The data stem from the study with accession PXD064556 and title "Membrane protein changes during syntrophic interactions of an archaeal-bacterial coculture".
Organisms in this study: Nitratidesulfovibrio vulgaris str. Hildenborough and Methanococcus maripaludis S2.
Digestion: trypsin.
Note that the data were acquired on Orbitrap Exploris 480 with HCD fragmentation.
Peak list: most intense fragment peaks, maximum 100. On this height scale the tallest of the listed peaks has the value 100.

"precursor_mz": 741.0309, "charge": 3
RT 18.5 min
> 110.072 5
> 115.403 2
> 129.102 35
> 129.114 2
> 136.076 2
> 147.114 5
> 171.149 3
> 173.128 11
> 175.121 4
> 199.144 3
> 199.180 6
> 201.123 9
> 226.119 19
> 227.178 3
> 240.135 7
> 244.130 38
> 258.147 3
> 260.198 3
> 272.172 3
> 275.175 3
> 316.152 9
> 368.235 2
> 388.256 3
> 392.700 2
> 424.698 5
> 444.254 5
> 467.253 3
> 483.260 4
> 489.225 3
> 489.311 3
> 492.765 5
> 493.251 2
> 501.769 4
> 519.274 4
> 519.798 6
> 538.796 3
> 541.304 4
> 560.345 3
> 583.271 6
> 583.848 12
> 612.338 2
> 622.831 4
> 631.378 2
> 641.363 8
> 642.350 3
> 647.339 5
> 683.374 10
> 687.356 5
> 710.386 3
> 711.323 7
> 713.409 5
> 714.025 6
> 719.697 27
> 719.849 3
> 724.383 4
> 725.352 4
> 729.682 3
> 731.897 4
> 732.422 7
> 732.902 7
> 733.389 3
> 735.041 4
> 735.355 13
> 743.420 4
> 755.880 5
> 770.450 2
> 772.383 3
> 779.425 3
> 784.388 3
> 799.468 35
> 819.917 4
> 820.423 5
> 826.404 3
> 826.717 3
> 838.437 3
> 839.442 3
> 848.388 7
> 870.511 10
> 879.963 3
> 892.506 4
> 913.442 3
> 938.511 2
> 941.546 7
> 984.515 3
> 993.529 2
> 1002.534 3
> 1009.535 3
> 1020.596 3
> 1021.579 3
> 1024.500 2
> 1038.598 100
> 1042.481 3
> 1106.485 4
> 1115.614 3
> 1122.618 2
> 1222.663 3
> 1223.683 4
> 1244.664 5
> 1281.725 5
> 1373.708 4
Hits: {"KRDLETTASIEEHQFM(ox)NR": "strong"}
Modifications: oxidation on M16 | Precursor error: +5.2 ppm | Bond coverage: 9 of 17 | Protein: Adenylate kinase (adkA, Q6LYG0) | Protein positions: 139-156 | Organism: Methanococcus maripaludis
Ion assignments: H immonium (110.07); R immonium (129.11); y1 (175.12); y6-CH4SO²⁺ (392.70); y6²⁺ (424.70); y7²⁺ (489.23); b9-H2O²⁺ (492.77); b9-NH3²⁺ (493.25); b9²⁺ (501.77); y4-CH4SO (519.27); y4 (583.27); b11²⁺ (622.83); b5 (642.35); b12²⁺ (687.36); y5 (711.32); prec-CH4SO³⁺ (719.70); prec-H2O³⁺ (735.04); prec-NH3³⁺ (735.36); b6 (743.42); b13²⁺ (755.88); y6-CH4SO (784.39); b14²⁺ (819.92); b14²⁺ isotope (820.42); y6 (848.39); y7-CH4SO (913.44); b9-H2O (984.52); b9 (1002.53); y8-CH4SO (1042.48); y8 (1106.49); b10 (1115.61); b11 (1244.66); b12 (1373.71)